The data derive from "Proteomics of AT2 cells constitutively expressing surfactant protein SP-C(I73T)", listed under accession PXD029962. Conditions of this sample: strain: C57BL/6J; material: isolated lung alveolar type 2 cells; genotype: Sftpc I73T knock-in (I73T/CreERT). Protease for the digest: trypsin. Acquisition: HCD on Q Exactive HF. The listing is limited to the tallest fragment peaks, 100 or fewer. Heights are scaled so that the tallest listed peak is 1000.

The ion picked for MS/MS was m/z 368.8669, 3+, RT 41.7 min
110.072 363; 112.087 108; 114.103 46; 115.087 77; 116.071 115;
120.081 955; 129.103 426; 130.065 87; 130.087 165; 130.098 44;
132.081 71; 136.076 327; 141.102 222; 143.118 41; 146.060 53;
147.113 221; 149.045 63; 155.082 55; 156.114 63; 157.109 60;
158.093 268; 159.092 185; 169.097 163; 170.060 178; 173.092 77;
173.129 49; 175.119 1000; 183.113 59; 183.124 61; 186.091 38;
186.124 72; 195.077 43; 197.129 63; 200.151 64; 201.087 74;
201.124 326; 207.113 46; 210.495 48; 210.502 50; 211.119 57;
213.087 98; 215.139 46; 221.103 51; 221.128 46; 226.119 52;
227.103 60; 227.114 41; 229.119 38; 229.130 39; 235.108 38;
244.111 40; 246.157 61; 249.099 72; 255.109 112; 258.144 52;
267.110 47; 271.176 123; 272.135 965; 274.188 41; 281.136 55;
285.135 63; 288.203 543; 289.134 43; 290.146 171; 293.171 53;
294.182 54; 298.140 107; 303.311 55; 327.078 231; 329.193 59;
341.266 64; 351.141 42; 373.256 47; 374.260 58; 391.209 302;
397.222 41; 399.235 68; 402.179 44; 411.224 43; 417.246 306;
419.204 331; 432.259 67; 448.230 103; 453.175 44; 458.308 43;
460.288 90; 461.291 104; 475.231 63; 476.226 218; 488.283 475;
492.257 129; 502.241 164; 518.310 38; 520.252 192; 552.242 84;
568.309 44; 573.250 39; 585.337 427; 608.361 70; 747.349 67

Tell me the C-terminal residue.
Arginine, written R.

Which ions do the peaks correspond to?
immonium R-NH3 at 112.087, immonium F at 120.081, int. PA-CO at 141.102, y1-H2O at 157.109, y1-NH3 at 158.093, int. PA at 169.097, int. AE-CO at 173.092, y1 at 175.119, int. AE at 201.087, b2-NH3 at 255.109, y2-NH3 at 271.176, b2 at 272.135, y2 at 288.203, y5²⁺ at 293.171, int. PAE at 298.140, a3 at 391.209, y3-H2O at 399.235, b3-NH3 at 402.179, int. PAEL at 411.224, y3 at 417.246, b3 at 419.204, y4 at 488.283, a4 at 492.257, b4-H2O at 502.241, b4 at 520.252, y5-NH3 at 568.309, y5 at 585.337

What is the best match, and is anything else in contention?
RDFTPAELR
Conf.: confident

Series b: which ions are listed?
b2, b3 and b4.